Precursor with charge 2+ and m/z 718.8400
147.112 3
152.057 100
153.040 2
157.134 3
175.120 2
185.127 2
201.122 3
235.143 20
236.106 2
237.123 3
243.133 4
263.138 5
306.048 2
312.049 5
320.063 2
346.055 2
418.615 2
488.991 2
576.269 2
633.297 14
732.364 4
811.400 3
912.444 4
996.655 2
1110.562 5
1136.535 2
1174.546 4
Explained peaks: y1 +R = 175.120, y7 = 811.400, y8 +T = 912.444, y10 +FD = 1174.546, b2 +VY = 263.138, a2 = 235.143
Assignment: VYFDTTTSM(+15.99)LSR (90%)
Formula: C62H97N15O22S; Theoretical neutral mass: 1435.6653 Da; Matched intensity: 18%; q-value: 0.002; Organism: Caenorhabditis elegans; Measured neutral mass: 1435.665 Da

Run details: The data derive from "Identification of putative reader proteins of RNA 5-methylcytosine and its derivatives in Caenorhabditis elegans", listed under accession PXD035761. The sample comes from Caenorhabditis elegans. Sample details: material: whole worm lysate, RNA bait pulldown; time: gravid adult; medium: NGM plates with E. coli HB101. The digestion used trypsin. Instrument | Q Exactive. Multiply charged fragments may be listed at their singly charged m/z, since the data were charge-deconvoluted.